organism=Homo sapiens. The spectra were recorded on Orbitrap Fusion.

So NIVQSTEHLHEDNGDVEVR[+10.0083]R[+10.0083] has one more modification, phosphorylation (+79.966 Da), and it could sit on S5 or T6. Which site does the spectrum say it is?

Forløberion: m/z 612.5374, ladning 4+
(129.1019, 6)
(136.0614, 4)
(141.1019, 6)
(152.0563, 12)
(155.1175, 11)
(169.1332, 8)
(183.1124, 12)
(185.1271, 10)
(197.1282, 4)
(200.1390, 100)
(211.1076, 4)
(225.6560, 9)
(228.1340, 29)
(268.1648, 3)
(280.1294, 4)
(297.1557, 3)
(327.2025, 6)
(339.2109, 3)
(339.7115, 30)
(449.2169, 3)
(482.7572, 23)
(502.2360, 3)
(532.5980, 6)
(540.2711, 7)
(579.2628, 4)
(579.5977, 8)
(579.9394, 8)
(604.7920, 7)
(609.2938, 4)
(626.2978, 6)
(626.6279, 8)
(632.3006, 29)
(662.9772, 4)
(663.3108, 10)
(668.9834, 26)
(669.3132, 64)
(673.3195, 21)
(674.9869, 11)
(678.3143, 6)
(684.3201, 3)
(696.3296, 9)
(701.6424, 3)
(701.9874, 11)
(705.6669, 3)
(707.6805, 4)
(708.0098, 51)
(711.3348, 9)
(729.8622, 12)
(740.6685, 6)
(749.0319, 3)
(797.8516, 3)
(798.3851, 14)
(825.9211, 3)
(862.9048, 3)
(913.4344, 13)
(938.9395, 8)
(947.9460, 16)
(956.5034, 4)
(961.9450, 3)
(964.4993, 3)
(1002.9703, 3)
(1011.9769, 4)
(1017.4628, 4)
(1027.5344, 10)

A fit to y15+++ at 609.2938 and y15++ at 913.4344 is obtained with S5 and not with T6. The modified site is S5, giving NIVQS[+79.9663]TEHLHEDNGDVEVR[+10.0083]R[+10.0083].

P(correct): 0.95
Peak labels: y1 (185.1271), a2 (200.1390), b2-NH3 (211.1076), y3++ (225.6560), b2 (228.1340), b3 (327.2025), y5++ (339.7115), y11+++ (449.2169), y8++ (482.7572), y13+++ (532.5980), y9++ (540.2711), y10++ (604.7920), y15+++ (609.2938), y11++ (673.3195), y12++ (729.8622), y18+++ (740.6685), y13++ (798.3851), y15++ (913.4344), y16-H3PO4++ (947.9460), y8 (964.4993), y17-H3PO4++ (1011.9769)